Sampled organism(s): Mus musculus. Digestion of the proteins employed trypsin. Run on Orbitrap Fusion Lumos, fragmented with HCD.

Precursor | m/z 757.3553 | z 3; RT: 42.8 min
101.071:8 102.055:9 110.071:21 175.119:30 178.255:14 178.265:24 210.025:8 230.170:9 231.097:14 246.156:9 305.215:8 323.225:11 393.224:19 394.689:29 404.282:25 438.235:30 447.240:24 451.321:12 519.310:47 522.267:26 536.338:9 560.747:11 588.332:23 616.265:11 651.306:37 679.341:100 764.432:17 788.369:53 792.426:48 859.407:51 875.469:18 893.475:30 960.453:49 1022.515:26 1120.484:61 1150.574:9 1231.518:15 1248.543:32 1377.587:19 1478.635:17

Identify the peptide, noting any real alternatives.
(tmtpro)-VDC(cam)LTEQC(cam)TAHEEFAR (prob. 99%)

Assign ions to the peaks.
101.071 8 immonium Q
102.055 9 immonium E
110.071 21 immonium H
175.119 30 y(1)
178.255 14 unassigned
178.265 24 unassigned
210.025 8 unassigned
230.170 9 unassigned
231.097 14 int TE
246.156 9 y(2)
305.215 8 tag ion
323.225 11 unassigned
393.224 19 y(3)
394.689 29 y(6)++
404.282 25 b(1)
438.235 30 unassigned
447.240 24 unassigned
451.321 12 unassigned
519.310 47 b(2)
522.267 26 y(4)
536.338 9 unassigned
560.747 11 y(9)++
588.332 23 unassigned
616.265 11 y(10)-NH3++
651.306 37 y(5)
679.341 100 b(3)
764.432 17 a(4)
788.369 53 y(6)
792.426 48 b(4)
859.407 51 y(7)
875.469 18 b(5)-H2O
893.475 30 b(5)
960.453 49 y(8)
1022.515 26 b(6)
1120.484 61 y(9)
1150.574 9 b(7)
1231.518 15 y(10)-NH3
1248.543 32 y(10)
1377.587 19 y(11)
1478.635 17 y(12)

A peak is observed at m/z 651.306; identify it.
The m/z 651.306 peak is y(5), meaning the last 5 residues (EEFAR), charge 1+.